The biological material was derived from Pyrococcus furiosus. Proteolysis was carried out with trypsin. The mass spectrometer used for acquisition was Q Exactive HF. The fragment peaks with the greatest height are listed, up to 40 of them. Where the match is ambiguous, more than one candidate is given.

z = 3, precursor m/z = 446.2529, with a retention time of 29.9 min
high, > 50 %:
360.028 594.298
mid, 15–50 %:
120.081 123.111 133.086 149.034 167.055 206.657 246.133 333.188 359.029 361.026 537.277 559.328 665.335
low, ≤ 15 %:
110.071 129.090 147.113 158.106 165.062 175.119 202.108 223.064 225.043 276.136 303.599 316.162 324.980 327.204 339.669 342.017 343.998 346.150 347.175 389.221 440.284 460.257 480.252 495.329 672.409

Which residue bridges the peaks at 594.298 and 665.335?
The spacing of 71.037 matches alanine (A), whose residue mass is 71.037.

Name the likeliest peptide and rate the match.
M(ox)KAVILAGGFGTR - 99%

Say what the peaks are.
120.081 (Imm-F) | 175.119 (y1) | 276.136 (b2) | 316.162 (y3-NH3) | 333.188 (y3) | 347.175 (b3) | 480.252 (y4) | 495.329 (b5-CH4SO) | 537.277 (y5) | 559.328 (b5) | 594.298 (y6) | 665.335 (y7) | 672.409 (b6)

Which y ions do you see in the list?
y1, y3, y4, y5, y6 and y7.

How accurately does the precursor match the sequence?
We calculate m/z 446.2517, so the error is +2.7 ppm.

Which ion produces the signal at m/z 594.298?
The ion y6 accounts for m/z 594.298: the last 6 residues (GGFGTR), charge 1+.

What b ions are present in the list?
b2, b3, b5 and b6.